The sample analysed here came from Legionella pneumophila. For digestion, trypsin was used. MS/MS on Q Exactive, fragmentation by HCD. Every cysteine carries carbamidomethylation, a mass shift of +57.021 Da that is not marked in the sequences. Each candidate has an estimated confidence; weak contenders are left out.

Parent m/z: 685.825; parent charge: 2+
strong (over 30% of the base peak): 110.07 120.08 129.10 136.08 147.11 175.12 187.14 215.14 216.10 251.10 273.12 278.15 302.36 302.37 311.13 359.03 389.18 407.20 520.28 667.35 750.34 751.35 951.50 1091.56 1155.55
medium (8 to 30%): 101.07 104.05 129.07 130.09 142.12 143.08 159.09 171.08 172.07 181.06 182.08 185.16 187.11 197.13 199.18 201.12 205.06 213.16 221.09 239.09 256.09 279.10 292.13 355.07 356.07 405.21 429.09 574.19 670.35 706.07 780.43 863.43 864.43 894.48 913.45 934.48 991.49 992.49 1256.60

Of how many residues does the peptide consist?
Peptide length = 12 residues.

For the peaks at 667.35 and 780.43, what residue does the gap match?
The gap is 113.08, which matches leucine or isoleucine (L/I), residue mass 113.08.

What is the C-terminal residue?
Lysine, written K.

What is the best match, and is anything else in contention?
1) TNGM[Oxidation]GNLFLEMK: 99%

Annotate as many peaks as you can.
[(104.05, "Imm-M"), (120.08, "Imm-F"), (129.10, "y1-18"), (130.09, "y1-17"), (147.11, "y1"), (216.10, "b2"), (256.09, "b3-17"), (273.12, "b3"), (278.15, "y2"), (389.18, "y3-18"), (407.20, "y3"), (520.28, "y4"), (574.19, "b6-17"), (667.35, "y5"), (780.43, "y6"), (894.48, "y7"), (934.48, "y8-17"), (951.50, "y8"), (1091.56, "y10-64"), (1155.55, "y10")]

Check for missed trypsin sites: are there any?
No missed cleavages.

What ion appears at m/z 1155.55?
The peak at m/z 1155.55 belongs to y10, i.e. the last 10 residues (GMGNLFLEMK), charge 1+.

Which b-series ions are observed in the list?
b2 and b3.

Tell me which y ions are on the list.
y1, y2, y3, y4, y5, y6, y7, y8 and y10.